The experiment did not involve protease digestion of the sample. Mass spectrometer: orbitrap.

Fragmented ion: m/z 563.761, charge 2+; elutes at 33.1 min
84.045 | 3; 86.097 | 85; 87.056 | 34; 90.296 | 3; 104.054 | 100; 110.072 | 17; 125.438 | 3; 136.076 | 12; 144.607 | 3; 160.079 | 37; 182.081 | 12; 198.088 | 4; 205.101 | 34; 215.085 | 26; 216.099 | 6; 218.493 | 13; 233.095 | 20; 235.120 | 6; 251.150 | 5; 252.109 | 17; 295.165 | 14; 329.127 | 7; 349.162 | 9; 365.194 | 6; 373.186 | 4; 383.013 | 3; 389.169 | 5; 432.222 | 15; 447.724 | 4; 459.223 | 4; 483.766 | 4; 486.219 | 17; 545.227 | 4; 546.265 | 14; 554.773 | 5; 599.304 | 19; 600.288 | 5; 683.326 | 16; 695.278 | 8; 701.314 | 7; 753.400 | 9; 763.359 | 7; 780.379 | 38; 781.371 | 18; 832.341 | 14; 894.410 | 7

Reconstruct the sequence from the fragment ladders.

With a charge of 2+, the precursor at m/z 563.761 amounts to 1125.507 Da as a neutral molecule.

The y series goes from the C-terminus, and its starting value is water plus a proton (19.018):
y1 182.081: +163.063 = Y
y2 295.165: +113.084 = L/I
y3 432.222: +137.057 = H
y4 546.265: +114.043 = N
y5 683.326: +137.061 = H
y6 780.379: +97.053 = P
From: last y ion; to: whole peptide (MH+); difference: 346.14 = an unassigned stretch

So far the sequence reads (346.14 Da)PHNHLY, with masses in place of the unread parts. I and L are not distinguished.

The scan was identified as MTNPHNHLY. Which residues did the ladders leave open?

346.14 Da is MTN, whose residues add up to 346.131.
Calculated mass 1125.503 Da; observed 1125.507 Da.

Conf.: near certain
Fragment assignments:
mz,ion
182.081,y(1)
295.165,y(2)
432.222,y(3)
546.265,y(4)
683.326,y(5)
780.379,y(6)
233.095,b(2)
763.359,y(6)-NH3
215.085,b(2)-H2O
329.127,b(3)-H2O
205.101,a(2)
198.088,int TN-H2O
216.099,int TN
235.120,int PH
251.150,int HL
252.109,int HN
349.162,int NPH
365.194,int NHL
389.169,int HNH
486.219,int PHNH
599.304,int PHNHL
86.097,L/I immonium
87.056,N immonium
104.054,M immonium
110.072,H immonium
136.076,Y immonium